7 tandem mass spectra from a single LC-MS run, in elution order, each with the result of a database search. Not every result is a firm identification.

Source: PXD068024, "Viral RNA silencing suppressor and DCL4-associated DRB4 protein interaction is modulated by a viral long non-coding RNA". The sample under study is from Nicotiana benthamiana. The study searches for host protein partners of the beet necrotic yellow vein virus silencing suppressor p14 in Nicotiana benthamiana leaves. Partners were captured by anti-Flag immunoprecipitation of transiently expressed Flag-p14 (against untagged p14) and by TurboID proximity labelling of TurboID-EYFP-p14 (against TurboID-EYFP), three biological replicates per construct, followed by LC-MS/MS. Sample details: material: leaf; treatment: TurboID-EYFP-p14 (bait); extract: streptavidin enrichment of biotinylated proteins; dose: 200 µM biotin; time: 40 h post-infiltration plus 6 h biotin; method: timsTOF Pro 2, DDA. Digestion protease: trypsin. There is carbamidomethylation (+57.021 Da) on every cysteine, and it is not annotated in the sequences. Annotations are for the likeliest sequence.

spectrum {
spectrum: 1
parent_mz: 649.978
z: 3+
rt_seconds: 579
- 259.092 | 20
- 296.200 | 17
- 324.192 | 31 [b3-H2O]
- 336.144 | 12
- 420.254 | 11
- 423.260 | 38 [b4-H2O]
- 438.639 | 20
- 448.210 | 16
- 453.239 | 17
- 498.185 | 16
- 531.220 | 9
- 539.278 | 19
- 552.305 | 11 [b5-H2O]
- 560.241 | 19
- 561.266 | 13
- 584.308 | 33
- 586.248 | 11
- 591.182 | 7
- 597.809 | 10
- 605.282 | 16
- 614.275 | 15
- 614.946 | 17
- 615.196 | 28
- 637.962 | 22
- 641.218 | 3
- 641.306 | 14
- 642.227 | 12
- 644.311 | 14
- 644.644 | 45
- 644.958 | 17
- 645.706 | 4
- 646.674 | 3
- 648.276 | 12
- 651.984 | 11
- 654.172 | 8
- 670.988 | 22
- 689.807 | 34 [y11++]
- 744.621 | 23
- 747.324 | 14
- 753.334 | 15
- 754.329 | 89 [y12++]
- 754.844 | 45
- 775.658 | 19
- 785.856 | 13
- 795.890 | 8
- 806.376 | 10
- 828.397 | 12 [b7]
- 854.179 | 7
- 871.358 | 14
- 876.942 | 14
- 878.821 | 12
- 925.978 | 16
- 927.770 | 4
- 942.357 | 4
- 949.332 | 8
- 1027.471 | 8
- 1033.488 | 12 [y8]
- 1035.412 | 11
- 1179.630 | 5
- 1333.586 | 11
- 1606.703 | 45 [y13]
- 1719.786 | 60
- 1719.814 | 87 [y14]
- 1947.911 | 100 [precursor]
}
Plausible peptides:
  EVLVEEESEDENDKKR	90%
Molecular formula: C79H130N22O35 | Backbone bonds with an ion: 6 of 15

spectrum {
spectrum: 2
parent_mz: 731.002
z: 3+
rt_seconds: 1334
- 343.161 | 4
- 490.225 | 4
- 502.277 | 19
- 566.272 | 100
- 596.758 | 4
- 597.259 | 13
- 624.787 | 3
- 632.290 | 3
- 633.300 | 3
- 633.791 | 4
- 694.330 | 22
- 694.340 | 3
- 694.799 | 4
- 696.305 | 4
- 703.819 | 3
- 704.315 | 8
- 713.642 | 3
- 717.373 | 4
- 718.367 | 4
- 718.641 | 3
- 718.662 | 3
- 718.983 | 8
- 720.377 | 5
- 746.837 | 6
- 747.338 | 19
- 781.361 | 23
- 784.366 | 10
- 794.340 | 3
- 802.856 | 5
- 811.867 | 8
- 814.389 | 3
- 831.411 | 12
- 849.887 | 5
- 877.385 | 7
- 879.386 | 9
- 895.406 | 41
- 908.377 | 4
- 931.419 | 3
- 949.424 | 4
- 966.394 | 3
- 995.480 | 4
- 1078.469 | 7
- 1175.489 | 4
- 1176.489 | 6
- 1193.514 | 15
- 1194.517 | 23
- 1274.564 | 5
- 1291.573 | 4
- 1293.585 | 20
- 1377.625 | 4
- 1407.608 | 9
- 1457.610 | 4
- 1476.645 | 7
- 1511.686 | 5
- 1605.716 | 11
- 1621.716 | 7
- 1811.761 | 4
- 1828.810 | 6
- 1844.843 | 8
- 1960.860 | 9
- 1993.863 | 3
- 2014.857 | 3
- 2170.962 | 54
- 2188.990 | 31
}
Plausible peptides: no reliable match

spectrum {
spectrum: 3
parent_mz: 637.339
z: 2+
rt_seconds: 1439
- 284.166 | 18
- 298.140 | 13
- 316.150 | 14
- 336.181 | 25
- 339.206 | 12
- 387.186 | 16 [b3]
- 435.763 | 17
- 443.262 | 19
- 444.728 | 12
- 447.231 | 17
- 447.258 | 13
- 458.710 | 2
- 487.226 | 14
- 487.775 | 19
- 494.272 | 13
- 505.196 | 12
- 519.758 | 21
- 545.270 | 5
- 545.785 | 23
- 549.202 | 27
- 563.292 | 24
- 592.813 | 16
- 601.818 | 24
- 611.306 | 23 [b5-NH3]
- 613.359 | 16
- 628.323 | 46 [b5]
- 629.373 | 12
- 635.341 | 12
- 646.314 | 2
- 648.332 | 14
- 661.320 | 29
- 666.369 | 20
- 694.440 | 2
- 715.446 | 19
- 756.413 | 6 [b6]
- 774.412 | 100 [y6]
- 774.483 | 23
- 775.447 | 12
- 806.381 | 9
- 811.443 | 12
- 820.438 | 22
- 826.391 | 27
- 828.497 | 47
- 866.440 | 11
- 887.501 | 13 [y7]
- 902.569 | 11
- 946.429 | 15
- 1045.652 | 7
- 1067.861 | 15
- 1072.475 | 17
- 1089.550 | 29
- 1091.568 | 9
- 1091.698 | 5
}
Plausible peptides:
  KEELQKEVDR	30%
  none of these	70%

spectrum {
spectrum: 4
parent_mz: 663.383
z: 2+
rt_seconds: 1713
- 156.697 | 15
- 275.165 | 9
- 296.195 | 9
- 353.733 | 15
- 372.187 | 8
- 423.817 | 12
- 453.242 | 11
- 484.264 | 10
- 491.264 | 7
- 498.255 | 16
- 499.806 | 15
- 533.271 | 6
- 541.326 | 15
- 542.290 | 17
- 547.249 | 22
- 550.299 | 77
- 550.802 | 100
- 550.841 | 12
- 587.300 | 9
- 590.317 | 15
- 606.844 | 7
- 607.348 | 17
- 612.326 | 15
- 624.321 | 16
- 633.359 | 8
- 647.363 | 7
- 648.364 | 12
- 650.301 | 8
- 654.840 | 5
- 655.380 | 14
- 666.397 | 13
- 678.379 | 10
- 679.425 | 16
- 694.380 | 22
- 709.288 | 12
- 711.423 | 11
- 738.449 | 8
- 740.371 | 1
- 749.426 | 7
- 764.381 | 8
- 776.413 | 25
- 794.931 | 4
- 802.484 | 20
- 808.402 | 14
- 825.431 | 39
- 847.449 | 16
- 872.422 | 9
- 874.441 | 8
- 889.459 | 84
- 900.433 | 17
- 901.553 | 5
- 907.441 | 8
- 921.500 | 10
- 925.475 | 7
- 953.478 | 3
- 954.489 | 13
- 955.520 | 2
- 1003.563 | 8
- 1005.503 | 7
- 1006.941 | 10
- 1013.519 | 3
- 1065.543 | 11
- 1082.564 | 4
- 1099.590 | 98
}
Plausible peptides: unidentified

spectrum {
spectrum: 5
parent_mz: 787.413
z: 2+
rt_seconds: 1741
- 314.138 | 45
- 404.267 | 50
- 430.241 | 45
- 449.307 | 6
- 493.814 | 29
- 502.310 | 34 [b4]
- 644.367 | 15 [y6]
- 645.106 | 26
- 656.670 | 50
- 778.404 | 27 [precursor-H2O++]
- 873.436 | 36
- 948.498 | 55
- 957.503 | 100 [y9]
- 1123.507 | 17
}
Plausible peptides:
  LLQFDPESTPATVR	60%
  none of these	40%

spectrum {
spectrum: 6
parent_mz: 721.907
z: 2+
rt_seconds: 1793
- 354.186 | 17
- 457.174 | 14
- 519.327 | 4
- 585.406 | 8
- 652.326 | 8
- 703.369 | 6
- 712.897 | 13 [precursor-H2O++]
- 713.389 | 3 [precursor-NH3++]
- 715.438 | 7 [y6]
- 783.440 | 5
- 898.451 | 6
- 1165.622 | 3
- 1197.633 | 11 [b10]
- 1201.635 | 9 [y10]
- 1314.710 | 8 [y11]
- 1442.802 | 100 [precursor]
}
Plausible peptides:
  KIDEEILQEVVK	90%
Molecular formula: C64H111N15O22 | Backbone bonds with an ion: 4 of 11

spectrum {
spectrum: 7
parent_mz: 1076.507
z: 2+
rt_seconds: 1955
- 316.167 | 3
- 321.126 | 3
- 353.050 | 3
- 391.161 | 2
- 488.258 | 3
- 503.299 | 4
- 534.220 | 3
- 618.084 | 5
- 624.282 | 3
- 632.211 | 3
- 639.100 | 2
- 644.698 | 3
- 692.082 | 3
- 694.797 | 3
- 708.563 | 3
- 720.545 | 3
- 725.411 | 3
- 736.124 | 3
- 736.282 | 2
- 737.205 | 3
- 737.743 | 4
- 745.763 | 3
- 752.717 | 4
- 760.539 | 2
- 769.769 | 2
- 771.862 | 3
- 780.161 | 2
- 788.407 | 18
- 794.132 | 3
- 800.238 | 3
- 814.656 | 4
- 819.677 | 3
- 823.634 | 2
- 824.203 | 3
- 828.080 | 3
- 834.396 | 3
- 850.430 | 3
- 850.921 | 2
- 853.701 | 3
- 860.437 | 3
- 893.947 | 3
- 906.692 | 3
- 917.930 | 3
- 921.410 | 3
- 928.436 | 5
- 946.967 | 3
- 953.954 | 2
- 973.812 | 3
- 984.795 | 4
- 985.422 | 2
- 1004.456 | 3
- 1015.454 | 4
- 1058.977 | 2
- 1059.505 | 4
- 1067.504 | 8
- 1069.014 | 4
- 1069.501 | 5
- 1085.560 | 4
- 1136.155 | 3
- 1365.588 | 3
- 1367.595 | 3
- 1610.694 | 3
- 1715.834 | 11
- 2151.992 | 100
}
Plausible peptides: none found